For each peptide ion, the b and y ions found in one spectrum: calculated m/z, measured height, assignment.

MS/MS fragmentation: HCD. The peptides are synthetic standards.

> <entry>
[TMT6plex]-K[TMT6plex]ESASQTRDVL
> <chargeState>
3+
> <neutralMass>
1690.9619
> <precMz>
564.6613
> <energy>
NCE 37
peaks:
132.102  0.35 y1
231.170  0.17 y2
294.218  0.30 b1^2+
358.739  0.74 b2^2+
402.255  0.52 b3^2+
437.774  0.52 b4^2+
481.290  0.57 b5^2+
545.319  1.00 b6^2+
595.843  0.57 b7^2+
603.346  0.22 y5
731.405  0.17 y6
818.437  0.30 y7
889.474  0.22 y8
976.506  0.52 y9
1105.548  0.35 y10

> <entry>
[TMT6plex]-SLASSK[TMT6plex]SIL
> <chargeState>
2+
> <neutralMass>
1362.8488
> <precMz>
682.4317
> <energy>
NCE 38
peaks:
132.102  0.02 y1
317.202  0.55 b1
430.286  0.42 b2
501.323  0.41 b3
516.826  0.41 b6^2+
560.342  1.00 b7^2+
588.355  0.20 b4
616.884  0.66 b8^2+
675.387  0.14 b5
689.476  0.10 y4
776.508  0.15 y5
863.540  0.29 y6
934.577  0.33 y7
1047.661  0.24 y8

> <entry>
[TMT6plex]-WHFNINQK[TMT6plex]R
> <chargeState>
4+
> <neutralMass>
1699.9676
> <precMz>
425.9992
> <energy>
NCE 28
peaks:
175.119  0.05 y1
277.158  0.33 b2^2+
330.721  0.02 y3^2+
350.692  0.08 b3^2+
383.563  0.06 y7^3+
387.743  0.17 y4^2+
407.714  0.19 b4^2+
416.250  0.08 b1
429.249  0.06 y8^3+
444.285  0.37 y5^2+
464.256  0.04 b5^2+
501.306  1.00 y6^2+
509.626  0.04 b8^3+
521.277  0.02 b6^2+
553.308  0.39 b2
574.841  0.68 y7^2+
643.370  0.02 y8^2+

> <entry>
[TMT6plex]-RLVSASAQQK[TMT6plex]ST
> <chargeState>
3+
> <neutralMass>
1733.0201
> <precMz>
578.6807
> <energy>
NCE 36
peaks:
120.066  0.11 y1
207.098  0.11 y2
250.181  0.05 b2^2+
299.716  0.08 b3^2+
343.232  0.10 b4^2+
378.750  0.16 b5^2+
386.271  0.06 b1
410.740  0.06 y5^2+
422.266  0.56 b6^2+
457.785  0.52 b7^2+
521.814  1.00 b8^2+
564.355  0.87 y3
585.843  0.57 b9^2+
692.414  0.81 y4
756.493  0.11 b5
764.472  0.16 b10^2+
820.473  0.30 y5
843.525  0.21 b6
891.510  0.10 y6
914.562  0.37 b7
978.542  0.06 y7
1042.621  0.17 b8
1170.679  0.05 b9

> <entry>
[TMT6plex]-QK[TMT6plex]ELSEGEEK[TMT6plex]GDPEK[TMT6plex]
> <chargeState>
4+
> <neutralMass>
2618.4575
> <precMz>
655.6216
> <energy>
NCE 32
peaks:
358.247  0.01 b2^2+
376.276  0.03 y1
422.768  0.04 b3^2+
479.310  0.03 b4^2+
522.826  0.01 b5^2+
566.342  0.02 y6^2+
587.348  0.02 b6^2+
602.371  0.38 y3
616.022  0.01 b10^3+
630.864  0.01 y7^2+
673.372  1.00 b12^3+
680.380  0.02 b8^2+
723.896  0.02 y9^2+
744.901  0.02 b9^2+
754.753  0.02 y14^3+
788.417  0.01 y10^2+
831.933  0.03 y11^2+
888.475  0.02 y12^2+
1009.554  0.02 b12^2+

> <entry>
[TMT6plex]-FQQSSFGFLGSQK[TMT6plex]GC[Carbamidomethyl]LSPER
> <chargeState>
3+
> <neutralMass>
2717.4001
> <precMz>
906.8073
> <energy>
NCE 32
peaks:
175.119  0.83 y1
377.239  0.50 b1
401.214  0.33 y3
488.246  0.33 y4
505.297  0.33 b2
633.356  0.33 b3
695.869  0.33 y10^2+
720.388  0.17 b4
724.380  0.50 y11^2+
780.922  0.17 y12^2+
807.420  0.33 b5
818.383  0.33 y7
854.456  0.17 y13^2+
882.967  0.33 y14^2+
951.020  0.50 b13^2+
954.488  0.17 b6
956.501  0.17 y15^2+
1000.017  0.33 y16^2+
1011.510  0.33 b7
1043.533  0.50 y17^2+
1059.546  0.17 b15^2+
1107.562  0.50 y18^2+
1116.088  0.33 b16^2+
1158.578  0.33 b8
1159.604  0.83 b17^2+
1171.592  0.67 y19^2+
1271.662  0.17 b9
1272.651  1.00 b19^2+
1447.752  0.17 y11

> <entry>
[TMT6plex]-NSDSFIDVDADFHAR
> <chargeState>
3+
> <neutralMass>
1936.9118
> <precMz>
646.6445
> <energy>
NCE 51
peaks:
175.119  0.26 y1
192.111  0.02 y3^2+
246.156  0.10 y2
344.213  0.18 b1
383.215  0.06 y3
431.245  0.12 b2
530.283  0.19 y4
546.272  1.00 b3
633.304  0.41 b4
645.310  0.02 y5
716.347  0.06 y6
780.373  0.09 b5
831.374  0.03 y7
930.443  0.01 y8
1008.484  0.01 b7

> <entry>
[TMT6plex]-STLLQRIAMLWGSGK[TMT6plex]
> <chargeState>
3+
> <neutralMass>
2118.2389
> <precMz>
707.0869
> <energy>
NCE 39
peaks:
317.202  0.13 b1
376.276  0.35 y1
418.250  0.10 b2
433.297  0.23 y2
464.793  0.34 b6^2+
520.329  0.37 y3
521.335  0.11 b7^2+
531.334  0.26 b3
556.853  0.17 b8^2+
577.351  1.00 y4
622.373  0.34 b9^2+
644.418  0.33 b4
678.915  0.33 b10^2+
763.430  0.63 y5
771.955  0.13 b11^2+
772.477  0.22 b5
794.963  0.10 y12^2+
800.466  0.11 b12^2+
843.982  0.07 b13^2+
851.505  0.09 y13^2+
872.492  0.06 b14^2+
876.514  0.23 y6
902.029  0.17 y14^2+
1007.555  0.13 y7
1078.592  0.09 y8
1356.823  0.09 b10